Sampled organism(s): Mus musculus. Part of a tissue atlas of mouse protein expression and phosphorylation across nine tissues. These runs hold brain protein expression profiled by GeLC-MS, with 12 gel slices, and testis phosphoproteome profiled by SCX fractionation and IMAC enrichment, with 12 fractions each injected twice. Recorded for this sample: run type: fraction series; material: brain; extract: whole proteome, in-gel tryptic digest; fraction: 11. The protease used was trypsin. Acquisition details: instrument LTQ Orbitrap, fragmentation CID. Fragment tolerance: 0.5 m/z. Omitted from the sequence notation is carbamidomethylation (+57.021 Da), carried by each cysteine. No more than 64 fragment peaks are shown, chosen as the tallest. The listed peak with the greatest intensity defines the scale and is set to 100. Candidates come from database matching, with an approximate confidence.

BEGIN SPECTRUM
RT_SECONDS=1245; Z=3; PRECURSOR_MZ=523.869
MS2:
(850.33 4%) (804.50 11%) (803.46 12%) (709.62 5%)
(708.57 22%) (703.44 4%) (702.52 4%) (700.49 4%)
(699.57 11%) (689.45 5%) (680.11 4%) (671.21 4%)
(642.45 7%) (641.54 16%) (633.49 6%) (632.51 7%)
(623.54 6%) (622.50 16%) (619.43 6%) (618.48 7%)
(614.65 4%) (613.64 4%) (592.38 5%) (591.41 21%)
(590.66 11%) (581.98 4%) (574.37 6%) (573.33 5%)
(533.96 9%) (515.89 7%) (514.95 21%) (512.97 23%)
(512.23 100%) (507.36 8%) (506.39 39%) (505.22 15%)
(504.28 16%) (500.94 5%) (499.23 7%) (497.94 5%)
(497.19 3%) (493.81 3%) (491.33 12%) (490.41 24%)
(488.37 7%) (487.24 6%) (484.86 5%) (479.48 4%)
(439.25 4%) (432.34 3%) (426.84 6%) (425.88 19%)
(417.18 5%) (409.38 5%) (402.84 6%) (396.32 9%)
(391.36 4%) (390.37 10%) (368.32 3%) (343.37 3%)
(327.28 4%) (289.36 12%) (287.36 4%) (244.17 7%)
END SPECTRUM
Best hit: GPGDGAEEDESNTGGR + a sodium ion in place of a proton (+21.982 Da) (site open)
Confidence in the match: good, 90%
Alternative assignments: none
Precursor neutral mass: 1568.585 Da
Labelled peaks: 289.36 y3, 327.28 b4, 390.37 y4, 425.88 b9++, 490.41 b10++, 493.81 y9++, 504.28 y5, 533.96 b11++, 590.66 b12++, 591.41 y6, 592.38 y6 isotope, 622.50 y12++, 641.54 b13++, 699.57 y14-H2O++, 708.57 y14++, 850.33 b9